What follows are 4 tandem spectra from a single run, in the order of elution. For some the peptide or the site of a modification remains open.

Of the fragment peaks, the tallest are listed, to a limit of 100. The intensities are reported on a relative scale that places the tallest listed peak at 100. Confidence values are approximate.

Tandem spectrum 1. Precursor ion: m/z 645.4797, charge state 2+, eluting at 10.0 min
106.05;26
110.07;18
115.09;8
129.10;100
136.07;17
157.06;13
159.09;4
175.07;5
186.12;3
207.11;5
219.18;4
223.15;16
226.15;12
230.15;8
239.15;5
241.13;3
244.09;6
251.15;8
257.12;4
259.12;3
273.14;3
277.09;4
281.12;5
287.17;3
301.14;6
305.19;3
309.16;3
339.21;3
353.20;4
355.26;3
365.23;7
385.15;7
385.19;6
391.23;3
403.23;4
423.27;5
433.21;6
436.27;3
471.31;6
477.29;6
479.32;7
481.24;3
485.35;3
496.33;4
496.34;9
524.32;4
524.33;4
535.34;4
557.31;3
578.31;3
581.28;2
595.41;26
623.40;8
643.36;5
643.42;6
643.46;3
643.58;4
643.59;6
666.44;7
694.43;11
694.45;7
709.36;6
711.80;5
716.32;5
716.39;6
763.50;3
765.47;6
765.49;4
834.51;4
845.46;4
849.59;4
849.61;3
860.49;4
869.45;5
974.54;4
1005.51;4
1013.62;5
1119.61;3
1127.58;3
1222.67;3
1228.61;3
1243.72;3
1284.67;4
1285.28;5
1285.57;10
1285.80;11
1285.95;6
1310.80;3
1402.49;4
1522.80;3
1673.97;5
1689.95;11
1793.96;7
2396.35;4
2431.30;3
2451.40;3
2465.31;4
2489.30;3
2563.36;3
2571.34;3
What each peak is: none
Sequence: no reliable match

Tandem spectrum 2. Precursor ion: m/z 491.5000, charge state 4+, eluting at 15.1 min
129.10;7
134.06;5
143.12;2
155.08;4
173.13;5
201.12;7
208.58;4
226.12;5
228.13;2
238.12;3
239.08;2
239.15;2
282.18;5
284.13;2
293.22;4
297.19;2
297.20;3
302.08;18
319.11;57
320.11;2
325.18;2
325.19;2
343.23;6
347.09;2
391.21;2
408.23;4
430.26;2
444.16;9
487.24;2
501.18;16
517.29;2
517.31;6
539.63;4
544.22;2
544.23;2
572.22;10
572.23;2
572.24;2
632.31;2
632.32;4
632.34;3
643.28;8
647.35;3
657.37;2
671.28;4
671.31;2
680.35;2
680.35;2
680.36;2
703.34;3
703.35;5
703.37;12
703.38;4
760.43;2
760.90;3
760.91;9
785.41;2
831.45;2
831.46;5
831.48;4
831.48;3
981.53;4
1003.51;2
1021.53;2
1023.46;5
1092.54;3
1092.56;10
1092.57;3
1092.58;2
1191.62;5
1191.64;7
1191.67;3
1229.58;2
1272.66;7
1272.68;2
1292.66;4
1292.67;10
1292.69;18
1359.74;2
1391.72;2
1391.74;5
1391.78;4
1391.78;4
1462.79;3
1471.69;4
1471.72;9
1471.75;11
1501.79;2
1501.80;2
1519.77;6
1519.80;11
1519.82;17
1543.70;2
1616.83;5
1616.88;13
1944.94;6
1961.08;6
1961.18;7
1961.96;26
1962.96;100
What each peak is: none
Sequence: unassigned

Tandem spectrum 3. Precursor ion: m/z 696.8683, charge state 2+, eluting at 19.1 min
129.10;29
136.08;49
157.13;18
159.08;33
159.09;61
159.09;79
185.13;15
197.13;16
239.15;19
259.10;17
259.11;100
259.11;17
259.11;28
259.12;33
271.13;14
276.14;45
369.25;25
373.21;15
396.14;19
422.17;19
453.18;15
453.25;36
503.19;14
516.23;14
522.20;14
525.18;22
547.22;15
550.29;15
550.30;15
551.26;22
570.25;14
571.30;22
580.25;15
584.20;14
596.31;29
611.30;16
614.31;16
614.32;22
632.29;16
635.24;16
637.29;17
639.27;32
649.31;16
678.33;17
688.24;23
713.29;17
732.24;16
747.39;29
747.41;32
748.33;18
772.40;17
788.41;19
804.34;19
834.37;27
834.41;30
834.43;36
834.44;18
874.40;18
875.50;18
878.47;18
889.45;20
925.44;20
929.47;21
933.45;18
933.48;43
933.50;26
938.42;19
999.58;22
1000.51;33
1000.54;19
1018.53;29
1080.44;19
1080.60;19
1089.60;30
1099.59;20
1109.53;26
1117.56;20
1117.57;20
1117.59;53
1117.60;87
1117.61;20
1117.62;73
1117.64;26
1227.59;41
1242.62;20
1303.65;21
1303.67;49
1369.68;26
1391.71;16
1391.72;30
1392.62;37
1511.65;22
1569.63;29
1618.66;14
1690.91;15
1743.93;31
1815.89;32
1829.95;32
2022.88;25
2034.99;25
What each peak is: imm Y at 136.08, a2 at 157.13, imm W at 159.09, b2 at 185.13, y2 at 276.14, b11-H2O(2+) at 550.29, b7 at 747.41, b8 at 834.44, y8 at 889.45, b10-H2O at 1000.51, b10 at 1018.53, a11 at 1089.60, b11-H2O at 1099.59, y10 at 1109.53, b11 at 1117.59, b12 at 1303.67
Sequence: AIVGYKDSPSVWA (confidence 0.98)
Molecular formula: C65H97N15O19 | Calculated monoisotopic mass: 1391.7085 Da | From protein: Profilin-1 (PFN1, P07737) | Residues: 21-33

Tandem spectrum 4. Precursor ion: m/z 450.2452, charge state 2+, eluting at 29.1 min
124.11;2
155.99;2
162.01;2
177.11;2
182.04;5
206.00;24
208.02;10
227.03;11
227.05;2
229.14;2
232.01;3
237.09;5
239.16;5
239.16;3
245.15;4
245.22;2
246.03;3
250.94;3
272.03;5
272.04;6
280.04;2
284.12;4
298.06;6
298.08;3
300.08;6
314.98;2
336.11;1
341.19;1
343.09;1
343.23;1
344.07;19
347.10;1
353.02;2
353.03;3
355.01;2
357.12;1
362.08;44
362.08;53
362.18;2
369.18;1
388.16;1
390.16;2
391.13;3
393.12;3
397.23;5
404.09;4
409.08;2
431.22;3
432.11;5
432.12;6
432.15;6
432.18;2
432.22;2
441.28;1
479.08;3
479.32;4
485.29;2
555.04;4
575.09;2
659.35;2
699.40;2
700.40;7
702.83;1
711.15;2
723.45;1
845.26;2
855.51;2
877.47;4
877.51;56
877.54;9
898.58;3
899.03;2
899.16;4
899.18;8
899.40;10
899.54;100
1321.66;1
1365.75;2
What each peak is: none
Sequence: unassigned

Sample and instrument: This sample is of Homo sapiens origin. HLA-DQ-bound peptides were purified with an HLA-DQ-specific antibody from 16 HLA-homozygous B lymphoblastoid cell lines covering 14 frequent HLA-DQ molecules. The data were used to train and evaluate a peptide presentation predictor and to test whether trans-only HLA-DQ alpha/beta variants contribute to the HLA-DQ immunopeptidome. Each cell line's eluate was fractionated by reversed-phase HPLC, and each fraction was run separately. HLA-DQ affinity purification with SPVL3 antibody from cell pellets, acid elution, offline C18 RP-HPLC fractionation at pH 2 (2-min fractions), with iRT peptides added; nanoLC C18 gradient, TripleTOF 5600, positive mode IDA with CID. Sample conditions: run type: fraction series; strain: IHW09061; material: HLA-homozygous B lymphoblastoid cells; medium: RPMI with 15% fetal bovine serum and sodium pyruvate; extract: HLA-DQ-bound peptides (SPVL3 antibody affinity eluate); fraction: RP-HPLC fraction 21. A protease was not used on the sample before the peptides were measured. Spectra were acquired on TripleTOF 5600.